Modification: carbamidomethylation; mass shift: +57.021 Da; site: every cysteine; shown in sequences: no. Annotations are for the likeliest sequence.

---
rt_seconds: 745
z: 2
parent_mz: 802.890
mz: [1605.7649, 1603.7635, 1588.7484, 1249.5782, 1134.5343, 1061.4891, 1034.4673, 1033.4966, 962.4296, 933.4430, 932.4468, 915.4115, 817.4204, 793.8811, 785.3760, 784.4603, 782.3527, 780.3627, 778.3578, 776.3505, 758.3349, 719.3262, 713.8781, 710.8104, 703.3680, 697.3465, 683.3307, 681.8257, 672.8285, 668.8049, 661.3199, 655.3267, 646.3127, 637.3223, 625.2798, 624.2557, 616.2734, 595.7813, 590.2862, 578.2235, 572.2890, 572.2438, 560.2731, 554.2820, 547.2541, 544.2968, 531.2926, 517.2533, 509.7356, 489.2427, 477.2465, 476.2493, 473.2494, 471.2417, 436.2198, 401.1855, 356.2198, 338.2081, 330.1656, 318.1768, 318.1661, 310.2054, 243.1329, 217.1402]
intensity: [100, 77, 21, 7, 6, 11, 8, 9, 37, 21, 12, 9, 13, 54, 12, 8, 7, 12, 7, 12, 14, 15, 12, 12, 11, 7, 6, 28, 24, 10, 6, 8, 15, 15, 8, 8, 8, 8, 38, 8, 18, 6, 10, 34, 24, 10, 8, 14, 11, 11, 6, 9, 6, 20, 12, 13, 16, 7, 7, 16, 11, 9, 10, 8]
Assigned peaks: [(318.1768, "y(3)"), (476.2493, "y(5)"), (590.2862, "y(6)"), (703.3680, "y(7)"), (817.4204, "y(8)"), (932.4468, "y(9)"), (1033.4966, "y(10)"), (517.2533, "y(10)^2+"), (1134.5343, "y(11)"), (1249.5782, "y(12)"), (625.2798, "y(12)^2+"), (681.8257, "y(13)^2+"), (243.1329, "b(2)"), (356.2198, "b(3)"), (471.2417, "b(4)"), (572.2890, "b(5)"), (915.4115, "y(9)-NH3"), (616.2734, "y(12)-H2O^2+"), (672.8285, "y(13)-H2O^2+"), (338.2081, "b(3)-H2O"), (554.2820, "b(5)-H2O"), (655.3267, "b(6)-H2O"), (544.2968, "a(5)"), (793.8811, "precursor-H2O^2+"), (330.1656, "internal LDT")]
Candidate sequences:
1. EILDTTDNINSAGNK, 99%
Formula: C65H109N19O28; Calculated mass: 1603.7689 Da; Protein: Vacuole transporter chaperone complex subunit 5 (VTC5, P38966); Species: Saccharomyces cerevisiae; Stretches of unproven order: E1-I2, S11-A12, G13-K15

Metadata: Source species: Saccharomyces cerevisiae. Proteins were subjected to digestion with trypsin. Data acquired on timsTOF Pro.